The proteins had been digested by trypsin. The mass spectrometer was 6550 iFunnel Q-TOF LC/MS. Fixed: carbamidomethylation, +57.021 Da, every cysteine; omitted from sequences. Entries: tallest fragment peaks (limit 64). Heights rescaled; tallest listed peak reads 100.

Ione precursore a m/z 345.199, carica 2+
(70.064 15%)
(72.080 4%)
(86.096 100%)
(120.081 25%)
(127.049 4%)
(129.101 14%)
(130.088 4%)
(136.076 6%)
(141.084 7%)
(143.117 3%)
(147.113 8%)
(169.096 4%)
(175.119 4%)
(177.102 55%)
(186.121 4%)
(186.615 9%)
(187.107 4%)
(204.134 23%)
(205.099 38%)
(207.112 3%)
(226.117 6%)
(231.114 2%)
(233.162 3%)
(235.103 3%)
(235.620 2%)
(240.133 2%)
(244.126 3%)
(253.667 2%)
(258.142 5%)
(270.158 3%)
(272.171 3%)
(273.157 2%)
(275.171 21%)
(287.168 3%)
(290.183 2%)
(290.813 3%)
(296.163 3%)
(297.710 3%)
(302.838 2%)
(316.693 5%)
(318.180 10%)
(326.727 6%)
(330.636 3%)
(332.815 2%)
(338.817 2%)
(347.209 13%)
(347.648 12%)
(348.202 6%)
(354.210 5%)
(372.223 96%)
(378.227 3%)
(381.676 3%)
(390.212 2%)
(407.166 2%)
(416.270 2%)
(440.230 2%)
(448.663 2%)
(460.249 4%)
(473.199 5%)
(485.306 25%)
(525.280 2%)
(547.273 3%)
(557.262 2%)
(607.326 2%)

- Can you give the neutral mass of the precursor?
  688.383 Da, which is the difference m/z − 1.00728 multiplied by 2.

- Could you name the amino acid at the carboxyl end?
  K (lysine).

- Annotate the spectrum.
  147.113 = y1 +K, 204.134 = y2 +G, 275.171 = y3 +A, 372.223 = y4 +P, 186.615 = y4^2+, 485.306 = y5 +I, 316.693 = y6^2+ +F, 205.099 = b2 +GF, 318.180 = b3 +I, 129.101 = y1-H2O, 130.088 = y1-NH3, 187.107 = y2-NH3, 258.142 = y3-NH3, 354.210 = y4-H2O, 525.280 = b6-H2O, 177.102 = a2, 290.183 = a3, 169.096 = int. PA, 226.117 = int. PAG, 70.064 = imm(P), 86.096 = imm(L/I), 120.081 = imm(F)

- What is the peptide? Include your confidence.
  GFIPAGK (prob. 0.99)

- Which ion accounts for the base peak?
  Ion imm(L/I) is the peak at m/z 86.096: the immonium ion of leucine or isoleucine.